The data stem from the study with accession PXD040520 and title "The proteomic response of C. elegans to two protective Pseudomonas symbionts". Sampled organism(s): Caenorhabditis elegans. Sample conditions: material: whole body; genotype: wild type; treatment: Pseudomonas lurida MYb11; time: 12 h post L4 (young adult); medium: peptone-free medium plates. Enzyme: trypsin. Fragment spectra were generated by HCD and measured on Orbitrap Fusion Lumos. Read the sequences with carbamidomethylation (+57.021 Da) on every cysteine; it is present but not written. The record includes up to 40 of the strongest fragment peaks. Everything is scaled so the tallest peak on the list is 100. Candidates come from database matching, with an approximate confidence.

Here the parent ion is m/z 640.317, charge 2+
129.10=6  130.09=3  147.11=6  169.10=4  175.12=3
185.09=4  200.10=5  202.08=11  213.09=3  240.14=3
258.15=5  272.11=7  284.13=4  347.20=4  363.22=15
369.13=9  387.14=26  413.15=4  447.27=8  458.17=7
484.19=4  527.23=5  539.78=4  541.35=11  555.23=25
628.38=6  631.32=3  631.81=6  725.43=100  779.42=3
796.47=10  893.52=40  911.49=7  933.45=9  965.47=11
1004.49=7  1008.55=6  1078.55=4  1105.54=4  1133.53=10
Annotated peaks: y1 +K at 147.11 | y3 +AE at 347.20 | y6 +RFE at 779.42 | y8 +AD at 965.47 | y9 +L at 1078.55 | y9 2+ at 539.78 | b2 +SN at 202.08 | b8 at 933.45 | b9 +A at 1004.49 | b10 +E at 1133.53 | y1-H2O at 129.10 | y1-NH3 at 130.09 | y2-H2O at 258.15 | a10 at 1105.54 | precursor-H2O 2+ at 631.32 | precursor-NH3 2+ at 631.81
Peptide: SNLADRFEAEK, 99%
Mods: none; Molecular formula: C54H86N16O20; Monoisotopic mass: 1278.6204 Da; Backbone bonds with an ion: 6 of 10; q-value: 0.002; Measured neutral mass: 1278.619 Da; Order not shown by the fragments: S1-N2, A4-D5, R6-E8